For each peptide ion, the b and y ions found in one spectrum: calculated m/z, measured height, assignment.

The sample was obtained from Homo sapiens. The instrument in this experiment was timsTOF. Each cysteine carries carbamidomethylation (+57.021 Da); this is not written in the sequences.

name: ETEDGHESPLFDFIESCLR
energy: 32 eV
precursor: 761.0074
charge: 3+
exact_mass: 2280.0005
masses: [1357.554, 1186.556, 1095.459, 1076.486, 1039.488, 924.461, 873.878, 777.392, 752.815, 679.281, 669.247, 664.308, 621.767, 593.782, 548.233, 535.266, 491.691, 462.734, 389.200]
heights: [13, 25, 41, 36, 45, 62, 72, 74, 66, 50, 7, 47, 38, 54, 40, 91, 100, 89, 65]
ann: ["b12", "y9", "b10", "y18 2+", "y8", "y7", "b15 2+", "y6", "b13 2+", "b12 2+", "b6", "y5", "b11 2+", "y9 2+", "b10 2+", "y4", "b9 2+", "y7 2+", "y6 2+"]

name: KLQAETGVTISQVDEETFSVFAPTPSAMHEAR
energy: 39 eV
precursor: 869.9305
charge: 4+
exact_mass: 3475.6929
masses: [1500.726, 1338.674, 1314.626, 1256.684, 1218.560, 1191.097, 1175.044, 1167.557, 1155.579, 1128.626, 1111.015, 1096.520, 1061.481, 1041.594, 1032.510, 1003.967, 999.468, 939.446, 928.510, 915.460, 898.420, 874.925, 864.936, 827.462, 801.367, 750.867, 735.894, 728.394, 714.335, 707.351, 678.380, 671.372, 657.817, 643.298, 628.846, 584.282, 570.325, 564.817, 548.764, 521.301, 512.258, 449.714, 441.282]
heights: [11, 52, 15, 39, 28, 35, 23, 23, 33, 15, 5, 28, 21, 18, 34, 38, 22, 32, 18, 40, 31, 27, 30, 60, 21, 42, 43, 17, 17, 18, 38, 20, 55, 24, 40, 37, 58, 55, 44, 53, 100, 71, 36]
ann: ["y14", "b25 2+", "y12", "b12", "y22 2+", "b22 2+", "y21 2+", "y11", "b21 2+", "b11", "y20 2+", "y10", "y19 2+", "b10", "b19 2+", "y18 2+", "y9", "y17 2+", "b9", "b17 2+", "y8", "y16 2+", "b16 2+", "b8", "y7", "y14 2+", "b14 2+", "b7", "y6", "y13 2+", "b13 2+", "b6", "y12 2+", "y5", "b12 2+", "y11 2+", "b5", "b11 2+", "y10 2+", "b10 2+", "y4", "y8 2+", "b4"]

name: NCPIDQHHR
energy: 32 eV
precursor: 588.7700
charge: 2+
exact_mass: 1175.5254
masses: [1062.490, 1002.421, 902.459, 865.362, 805.406, 728.303, 692.322, 577.295, 449.237, 372.134, 312.178, 275.081]
heights: [5, 9, 100, 21, 23, 32, 26, 97, 55, 49, 22, 82]
ann: ["y8", "b8", "y7", "b7", "y6", "b6", "y5", "y4", "y3", "b3", "y2", "b2"]

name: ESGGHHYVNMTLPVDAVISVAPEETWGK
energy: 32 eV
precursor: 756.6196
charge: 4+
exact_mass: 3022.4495
masses: [1326.590, 1216.621, 1213.505, 1103.537, 1054.017, 1016.505, 960.967, 917.436, 904.425, 854.891, 849.441, 846.399, 819.372, 761.859, 712.325, 663.798, 620.304, 608.814, 607.256, 556.733, 491.212, 459.222]
heights: [23, 56, 26, 41, 59, 32, 50, 44, 58, 60, 46, 68, 52, 28, 45, 36, 37, 40, 95, 54, 100, 66]
ann: ["b12", "y11", "b11", "y10", "b20 2+", "y9", "b18 2+", "y8", "b17 2+", "b16 2+", "y16 2+", "y7", "b15 2+", "b14 2+", "b13 2+", "b12 2+", "y5", "y11 2+", "b11 2+", "b10 2+", "b9 2+", "y8 2+"]

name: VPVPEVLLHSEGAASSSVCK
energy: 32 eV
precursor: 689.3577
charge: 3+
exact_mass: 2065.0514
masses: [1332.621, 1082.478, 995.446, 984.588, 983.999, 935.472, 885.938, 866.404, 837.412, 743.899, 723.356, 667.308, 666.814, 664.864, 629.346, 610.272, 536.313, 296.197]
heights: [24, 37, 15, 40, 50, 42, 100, 40, 42, 81, 61, 70, 54, 81, 46, 78, 77, 33]
ann: ["y13", "y11", "y10", "b9", "y19 2+", "y18 2+", "y17 2+", "y9", "y16 2+", "b15 2+", "y14 2+", "y6", "y13 2+", "b13 2+", "b12 2+", "y12 2+", "b10 2+", "b3"]

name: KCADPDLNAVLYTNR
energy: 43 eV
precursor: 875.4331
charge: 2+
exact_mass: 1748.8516
masses: [1621.764, 1461.733, 1275.669, 1084.509, 836.462, 800.361, 553.273, 475.197]
heights: [8, 53, 20, 65, 74, 50, 100, 66]
ann: ["y14", "y13", "y11", "b10", "y7", "b7", "y4", "b4"]

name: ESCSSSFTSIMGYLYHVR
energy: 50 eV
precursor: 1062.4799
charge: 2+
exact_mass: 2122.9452
masses: [1339.683, 1238.635, 1217.481, 1151.603, 1086.441, 1038.519, 907.478, 886.325, 850.457, 785.277, 687.394, 638.209, 574.310, 551.177, 464.145, 411.246]
heights: [47, 70, 77, 61, 73, 73, 10, 49, 64, 57, 100, 40, 48, 57, 49, 88]
ann: ["y11", "y10", "b11", "y9", "b10", "y8", "y7", "b8", "y6", "b7", "y5", "b6", "y4", "b5", "b4", "y3"]

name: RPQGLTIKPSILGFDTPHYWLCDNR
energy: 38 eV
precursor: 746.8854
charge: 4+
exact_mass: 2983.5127
masses: [1476.632, 1260.558, 1045.991, 1026.446, 997.465, 897.407, 894.552, 863.383, 812.464, 812.354, 766.457, 677.304, 653.373, 582.256, 564.219, 552.325, 539.822, 289.162]
heights: [11, 16, 59, 47, 41, 55, 54, 50, 89, 46, 32, 54, 42, 17, 69, 63, 100, 53]
ann: ["y11", "y9", "y17 2+", "y7", "y16 2+", "y14 2+", "b8", "y6", "b15 2+", "y12 2+", "b7", "y5", "b6", "y8 2+", "y4", "b5", "b10 2+", "y2"]

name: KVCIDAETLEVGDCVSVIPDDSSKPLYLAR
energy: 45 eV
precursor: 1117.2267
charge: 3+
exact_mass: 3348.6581
masses: [1361.706, 1217.120, 1159.566, 1046.523, 1030.524, 938.445, 888.911, 860.535, 816.392, 737.899, 732.440, 687.349, 681.357, 629.821, 616.312, 522.303, 359.240]
heights: [51, 48, 85, 46, 25, 61, 57, 42, 25, 65, 100, 45, 8, 51, 31, 66, 53]
ann: ["y12", "y22 2+", "b10", "y19 2+", "b9", "b17 2+", "b16 2+", "y7", "b7", "y13 2+", "y6", "b6", "y12 2+", "b11 2+", "b5", "y4", "y3"]

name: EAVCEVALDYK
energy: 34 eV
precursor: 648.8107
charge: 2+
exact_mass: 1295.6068
masses: [1167.571, 1096.534, 997.466, 872.418, 837.435, 708.393, 688.297, 609.324, 589.229, 538.287, 460.186, 425.203, 310.176, 300.155, 201.087]
heights: [14, 45, 61, 81, 100, 43, 53, 64, 53, 55, 21, 70, 74, 56, 68]
ann: ["y10", "y9", "y8", "b8", "y7", "y6", "b6", "y5", "b5", "y4", "b4", "y3", "y2", "b3", "b2"]

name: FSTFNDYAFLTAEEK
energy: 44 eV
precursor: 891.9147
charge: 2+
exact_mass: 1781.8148
masses: [1447.674, 1378.631, 1300.606, 1206.547, 1071.536, 946.394, 908.472, 837.435, 712.294, 690.367, 597.267, 577.283, 483.224, 476.235, 405.198, 336.155, 276.155, 235.108]
heights: [26, 31, 76, 44, 68, 53, 72, 60, 88, 84, 85, 96, 85, 94, 100, 68, 22, 69]
ann: ["y12", "b12", "y11", "b10", "y9", "b8", "y8", "y7", "b6", "y6", "b5", "y5", "b4", "y4", "y3", "b3", "y2", "b2"]

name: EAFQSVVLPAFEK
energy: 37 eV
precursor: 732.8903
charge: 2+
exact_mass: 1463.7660
masses: [1117.625, 989.567, 902.535, 874.467, 803.466, 704.398, 662.314, 591.314, 563.246, 494.261, 476.214, 423.224, 348.155, 276.155]
heights: [16, 35, 18, 9, 54, 98, 7, 100, 100, 43, 21, 36, 4, 50]
ann: ["y10", "y9", "y8", "b8", "y7", "y6", "b6", "y5", "b5", "y4", "b4", "y3", "b3", "y2"]